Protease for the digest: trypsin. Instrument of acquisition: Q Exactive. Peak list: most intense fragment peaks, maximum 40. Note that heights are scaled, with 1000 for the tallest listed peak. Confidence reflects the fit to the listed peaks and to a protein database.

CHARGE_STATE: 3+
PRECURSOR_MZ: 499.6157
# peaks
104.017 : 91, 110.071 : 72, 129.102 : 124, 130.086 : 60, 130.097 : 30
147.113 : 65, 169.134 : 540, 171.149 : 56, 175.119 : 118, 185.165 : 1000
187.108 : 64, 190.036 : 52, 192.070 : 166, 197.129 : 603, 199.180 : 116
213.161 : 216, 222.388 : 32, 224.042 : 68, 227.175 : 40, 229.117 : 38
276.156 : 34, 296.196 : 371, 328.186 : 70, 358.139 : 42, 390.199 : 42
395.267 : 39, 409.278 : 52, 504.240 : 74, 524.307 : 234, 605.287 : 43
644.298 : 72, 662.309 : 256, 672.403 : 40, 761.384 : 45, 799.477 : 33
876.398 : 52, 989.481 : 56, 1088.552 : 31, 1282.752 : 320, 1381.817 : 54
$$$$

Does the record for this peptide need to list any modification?
Nope.

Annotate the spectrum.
[(185.165, "a2"), (296.196, "int PVV"), (662.309, "y6"), (524.307, "int PVVLD"), (213.161, "b2"), (129.102, "y1-H2O"), (504.240, "y4"), (644.298, "y6-H2O"), (328.186, "int VLD"), (147.113, "y1"), (130.086, "y1-NH3"), (989.481, "y9"), (409.278, "b4"), (876.398, "y8"), (761.384, "y7"), (605.287, "y5"), (390.199, "y3"), (276.156, "y2"), (1088.552, "y10")]

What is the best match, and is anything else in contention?
VIPVVLDVGTNNEK
P(correct): 99%
Lower-ranked matches: n/a

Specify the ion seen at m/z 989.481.
For m/z 989.481, the assignment is y9: the last 9 residues (LDVGTNNEK), charge 1+.

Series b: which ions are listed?
b2 and b4.